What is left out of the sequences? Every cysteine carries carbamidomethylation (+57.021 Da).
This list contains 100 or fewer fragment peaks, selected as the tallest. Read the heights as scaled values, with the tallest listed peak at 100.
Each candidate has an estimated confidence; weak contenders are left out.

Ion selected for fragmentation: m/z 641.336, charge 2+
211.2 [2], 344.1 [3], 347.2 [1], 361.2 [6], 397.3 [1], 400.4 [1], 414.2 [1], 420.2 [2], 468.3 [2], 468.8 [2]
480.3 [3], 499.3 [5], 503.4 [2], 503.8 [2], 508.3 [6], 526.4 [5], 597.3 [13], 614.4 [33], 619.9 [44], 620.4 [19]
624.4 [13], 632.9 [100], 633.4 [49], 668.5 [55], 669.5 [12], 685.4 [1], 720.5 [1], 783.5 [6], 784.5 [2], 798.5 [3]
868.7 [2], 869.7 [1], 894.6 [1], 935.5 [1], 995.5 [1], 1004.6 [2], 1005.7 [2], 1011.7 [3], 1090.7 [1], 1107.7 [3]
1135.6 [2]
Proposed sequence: (+43.01)-ARVEDALHATR [low, 55%]; another sequence or form [low, 45%]
Neutral mass: 1280.657 Da
Peak assignments: 668.5 is y6+ | 783.5 is y7+ +D | 1011.7 is y9+ +VE | 499.3 is b4+ | 614.4 is b5+ +D | 685.4 is b6+ +A | 798.5 is b7+ +L | 935.5 is b8+ +H | 1107.7 is b10+ +AT | 894.6 is y8-H2O+ | 597.3 is b5-NH3+ or y5+ | 669.5 is y6+ M+1 | 784.5 is y7+ M+1

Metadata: Source organism: Acidithiobacillus caldus. The sample: material: planktonic cells. Cleaved with trypsin. The instrument used was LTQ Orbitrap Elite. Fragment masses are of low resolution, good to about 0.5 m/z.